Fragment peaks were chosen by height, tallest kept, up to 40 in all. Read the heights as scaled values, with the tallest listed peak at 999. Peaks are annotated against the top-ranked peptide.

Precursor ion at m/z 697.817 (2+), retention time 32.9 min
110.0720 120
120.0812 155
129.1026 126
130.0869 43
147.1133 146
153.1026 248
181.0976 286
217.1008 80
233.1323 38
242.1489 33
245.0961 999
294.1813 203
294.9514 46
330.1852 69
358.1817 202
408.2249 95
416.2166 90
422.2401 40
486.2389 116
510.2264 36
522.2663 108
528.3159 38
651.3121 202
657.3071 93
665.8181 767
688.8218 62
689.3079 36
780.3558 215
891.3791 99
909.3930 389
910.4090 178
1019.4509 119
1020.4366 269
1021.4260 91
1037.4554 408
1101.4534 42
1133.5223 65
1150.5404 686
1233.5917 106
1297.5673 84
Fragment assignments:
m/z 147.1133: y1 +K
m/z 294.1813: y2 +F
m/z 408.2249: y3 +N
m/z 522.2663: y4 +N
m/z 651.3121: y5 +E
m/z 780.3558: y6 +E
m/z 909.3930: y7 +E
m/z 1037.4554: y8 +Q
m/z 1150.5404: y9 +I
m/z 1297.5673: y10 +M(ox)
m/z 245.0961: b2 +PM(ox)
m/z 358.1817: b3 +I
m/z 486.2389: b4 +Q
m/z 1101.4534: b9
m/z 129.1026: y1-H2O
m/z 130.0869: y1-NH3
m/z 891.3791: y7-H2O
m/z 1019.4509: y8-H2O
m/z 1020.4366: y8-NH3
m/z 510.2264: y8-H2O++
m/z 1133.5223: y9-NH3
m/z 181.0976: b2-CH4SO
m/z 422.2401: b4-CH4SO
m/z 217.1008: a2
m/z 330.1852: a3
m/z 665.8181: precursor-CH4SO++
m/z 689.3079: precursor-NH3++
m/z 242.1489: internal-IQ
m/z 120.0812: imm(F)
Rank 1: PM(ox)IQEEENNFK
Posterior probability: 0.99
Competing matches: none found
Modified residues: oxidation on M2; Calculated monoisotopic mass: 1393.6184 Da; Bond coverage: 10 of 10; Species: Homo sapiens; Precursor neutral mass: 1393.619 Da

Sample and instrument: Material from Homo sapiens was analysed. Acquired with HCD fragmentation.